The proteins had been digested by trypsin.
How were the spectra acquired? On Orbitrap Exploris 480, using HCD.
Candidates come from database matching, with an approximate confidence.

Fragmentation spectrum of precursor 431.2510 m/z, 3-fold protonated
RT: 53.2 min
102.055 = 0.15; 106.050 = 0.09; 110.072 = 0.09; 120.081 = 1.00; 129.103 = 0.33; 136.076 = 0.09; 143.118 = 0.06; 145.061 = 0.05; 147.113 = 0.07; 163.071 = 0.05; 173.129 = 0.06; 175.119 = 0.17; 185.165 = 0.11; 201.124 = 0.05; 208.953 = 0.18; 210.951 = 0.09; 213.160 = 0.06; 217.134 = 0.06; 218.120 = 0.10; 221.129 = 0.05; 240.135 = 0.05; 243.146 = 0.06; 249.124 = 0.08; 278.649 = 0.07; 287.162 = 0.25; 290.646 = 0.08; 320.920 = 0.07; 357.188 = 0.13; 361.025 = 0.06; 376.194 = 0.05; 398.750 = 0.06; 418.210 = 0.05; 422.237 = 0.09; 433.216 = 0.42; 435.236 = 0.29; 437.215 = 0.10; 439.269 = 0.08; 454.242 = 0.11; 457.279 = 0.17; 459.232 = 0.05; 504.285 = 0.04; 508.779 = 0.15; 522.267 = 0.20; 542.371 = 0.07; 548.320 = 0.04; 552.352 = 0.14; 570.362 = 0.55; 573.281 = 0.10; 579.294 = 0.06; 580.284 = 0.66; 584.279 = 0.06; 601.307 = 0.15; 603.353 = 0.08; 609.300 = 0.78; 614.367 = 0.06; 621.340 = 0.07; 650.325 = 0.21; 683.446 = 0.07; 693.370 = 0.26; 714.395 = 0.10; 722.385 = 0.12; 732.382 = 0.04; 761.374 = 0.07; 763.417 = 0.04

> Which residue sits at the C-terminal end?
R = arginine.

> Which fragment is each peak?
- y1, 175.119
- y3, 435.236
- y3²⁺, 218.120
- y4, 522.267
- y5, 609.300
- y6, 722.385
- b5, 457.279
- b6, 570.362
- b7, 683.446
- y3-NH3, 418.210
- b5-H2O, 439.269
- b6-H2O, 552.352
- a6, 542.371
- Y immonium, 136.076

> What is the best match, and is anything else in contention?
* KGIGTIISSPYR (very high, 99%)

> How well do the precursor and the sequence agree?
The calculated value is m/z 431.2505, and the resulting error is +1.2 ppm.

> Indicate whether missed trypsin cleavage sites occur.
Cleavage did not occur after K1; the total is 1.